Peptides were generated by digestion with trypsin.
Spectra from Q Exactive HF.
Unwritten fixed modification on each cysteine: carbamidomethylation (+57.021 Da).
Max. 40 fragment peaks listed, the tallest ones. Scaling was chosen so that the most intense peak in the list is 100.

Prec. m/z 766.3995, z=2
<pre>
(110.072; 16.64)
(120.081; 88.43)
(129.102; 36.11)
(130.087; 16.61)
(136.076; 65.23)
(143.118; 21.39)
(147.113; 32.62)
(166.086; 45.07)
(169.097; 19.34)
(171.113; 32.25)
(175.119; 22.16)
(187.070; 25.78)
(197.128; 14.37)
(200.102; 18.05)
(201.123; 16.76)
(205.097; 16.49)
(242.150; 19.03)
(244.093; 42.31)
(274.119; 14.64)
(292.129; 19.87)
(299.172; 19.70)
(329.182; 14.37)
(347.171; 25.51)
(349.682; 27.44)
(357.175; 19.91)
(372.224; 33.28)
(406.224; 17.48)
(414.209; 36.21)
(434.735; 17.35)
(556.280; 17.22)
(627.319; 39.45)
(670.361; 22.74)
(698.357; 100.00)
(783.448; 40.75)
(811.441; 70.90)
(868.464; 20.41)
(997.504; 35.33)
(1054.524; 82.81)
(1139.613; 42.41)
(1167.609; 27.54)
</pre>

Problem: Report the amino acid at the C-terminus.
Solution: The residue is phenylalanine (F).

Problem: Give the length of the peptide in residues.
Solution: Length: 16 residues.

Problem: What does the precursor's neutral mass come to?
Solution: The value is 1530.784 Da, the product of (m/z − 1.00728) and 2.

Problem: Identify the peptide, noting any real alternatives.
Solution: RAADAAAAIGEGLQAF - 0.99

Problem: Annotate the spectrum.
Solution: 120.081 imm(F), 143.118 internal-IG-CO, 166.086 y1, 171.113 internal-IG, 187.070 internal-AD, 200.102 internal-QA, 242.150 internal-LQ, 244.093 internal-GEG, 299.172 internal-GLQ, 347.171 y3-H2O, 349.682 b8++, 357.175 internal-IGEG, 406.224 b9++, 414.209 b4, 434.735 b10++, 556.280 b6, 627.319 b7, 670.361 a8, 698.357 b8, 783.448 a9, 811.441 b9, 868.464 b10, 997.504 b11, 1054.524 b12, 1139.613 a13, 1167.609 b13